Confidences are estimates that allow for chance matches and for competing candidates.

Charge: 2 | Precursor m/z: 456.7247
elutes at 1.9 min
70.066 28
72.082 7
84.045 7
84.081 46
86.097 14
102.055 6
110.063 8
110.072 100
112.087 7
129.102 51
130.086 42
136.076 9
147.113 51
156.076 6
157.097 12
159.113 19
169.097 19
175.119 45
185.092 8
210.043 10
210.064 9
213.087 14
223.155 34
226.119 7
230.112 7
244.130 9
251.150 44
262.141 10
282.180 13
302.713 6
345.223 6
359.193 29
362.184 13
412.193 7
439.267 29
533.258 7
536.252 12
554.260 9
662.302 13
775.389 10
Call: HLESSPDK, probability 0.99
Chemical formula: C38H61N11O15 | Matched intensity: 73% | Cleavages seen: 6 of 7 | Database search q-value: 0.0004 | From protein: glutathione transferase (gst-20, G5EC71) | Residues: 198-205 | Organism: Caenorhabditis elegans | Residues whose order the peaks leave open: none
Annotated peaks: 70.066 is immonium P, 84.045 is immonium E-H2O, 84.081 is immonium K-NH3, 86.097 is immonium L/I, 102.055 is immonium E, 110.072 is immonium H, 129.102 is y1-H2O, 130.086 is y1-NH3, 147.113 is y1, 157.097 is internal-SP-CO, 185.092 is internal-SP, 213.087 is internal-PD, 223.155 is a2, 244.130 is y2-H2O, 251.150 is b2, 262.141 is y2, 359.193 is y3, 362.184 is b3-H2O, 533.258 is y5, 536.252 is b5-H2O, 554.260 is b5, 662.302 is y6, 775.389 is y7

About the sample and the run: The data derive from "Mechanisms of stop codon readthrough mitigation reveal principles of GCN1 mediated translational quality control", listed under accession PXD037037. The study covers Caenorhabditis elegans and Homo sapiens. The peptides result from digestion with trypsin. Precursors were fragmented using HCD; instrument: Q Exactive HF.